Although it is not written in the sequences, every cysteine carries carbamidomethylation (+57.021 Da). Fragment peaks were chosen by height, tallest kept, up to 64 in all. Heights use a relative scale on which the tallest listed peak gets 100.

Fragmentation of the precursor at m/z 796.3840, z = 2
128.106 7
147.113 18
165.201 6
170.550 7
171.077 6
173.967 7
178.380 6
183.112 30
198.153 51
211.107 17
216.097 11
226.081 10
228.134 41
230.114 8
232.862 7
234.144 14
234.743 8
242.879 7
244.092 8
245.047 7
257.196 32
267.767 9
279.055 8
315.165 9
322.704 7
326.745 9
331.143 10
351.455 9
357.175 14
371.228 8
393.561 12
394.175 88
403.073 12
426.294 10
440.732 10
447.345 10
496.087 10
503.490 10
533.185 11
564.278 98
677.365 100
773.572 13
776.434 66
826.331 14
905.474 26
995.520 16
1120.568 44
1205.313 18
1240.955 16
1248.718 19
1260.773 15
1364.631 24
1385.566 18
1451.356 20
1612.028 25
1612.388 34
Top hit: LNEDNTEVLGLCSK, confident
Error: -1.6 ppm | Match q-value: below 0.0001 | Residues the ladder does not order: L1-N2, N5-T6, G10-L11
Marked peaks:
mz,ion
147.113,y1+
211.107,b2-NH3+
216.097,int. NT
226.081,int. NE-H2O
228.134,b2+
234.144,y2+
244.092,int. NE
331.143,int. GLC
357.175,b3+
394.175,y3+
564.278,y5+
677.365,y6+
776.434,y7+
905.474,y8+
1120.568,y10+
1364.631,y12+

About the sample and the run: The sample originates from Schistosoma mansoni. Sample details: material: esophageal fragment of adult worm; time: adult, 45 days after mouse infection. Proteins were subjected to digestion with trypsin. Measured on Q Exactive HF.